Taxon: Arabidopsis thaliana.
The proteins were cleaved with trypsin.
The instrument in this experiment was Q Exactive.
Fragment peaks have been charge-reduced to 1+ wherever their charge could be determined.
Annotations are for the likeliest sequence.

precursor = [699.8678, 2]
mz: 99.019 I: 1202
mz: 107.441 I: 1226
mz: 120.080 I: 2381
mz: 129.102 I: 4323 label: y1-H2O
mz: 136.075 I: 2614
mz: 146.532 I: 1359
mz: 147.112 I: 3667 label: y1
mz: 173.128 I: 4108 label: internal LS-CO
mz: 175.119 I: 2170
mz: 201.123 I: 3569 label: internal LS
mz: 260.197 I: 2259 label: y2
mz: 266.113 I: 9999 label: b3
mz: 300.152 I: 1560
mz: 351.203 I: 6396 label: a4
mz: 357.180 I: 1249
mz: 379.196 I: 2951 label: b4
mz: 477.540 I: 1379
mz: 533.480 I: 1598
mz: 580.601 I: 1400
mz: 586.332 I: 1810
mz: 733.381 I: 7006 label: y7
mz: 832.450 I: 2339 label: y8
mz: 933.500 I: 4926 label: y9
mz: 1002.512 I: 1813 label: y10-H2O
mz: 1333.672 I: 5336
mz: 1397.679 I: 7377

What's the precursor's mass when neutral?
1397.721 Da, which is the difference m/z − 1.00728 multiplied by 2.

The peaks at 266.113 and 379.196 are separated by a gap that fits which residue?
For a gap of 113.083, the match is leucine or isoleucine (L/I), with residue mass 113.084.

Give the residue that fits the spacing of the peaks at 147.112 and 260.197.
Between the peaks lies a gap of 113.085, matching leucine or isoleucine (L/I), for which the residue mass is 113.084.

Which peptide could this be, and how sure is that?
(-17.03)-QGPLSTVGNSTNIK
Estimated probability: 99%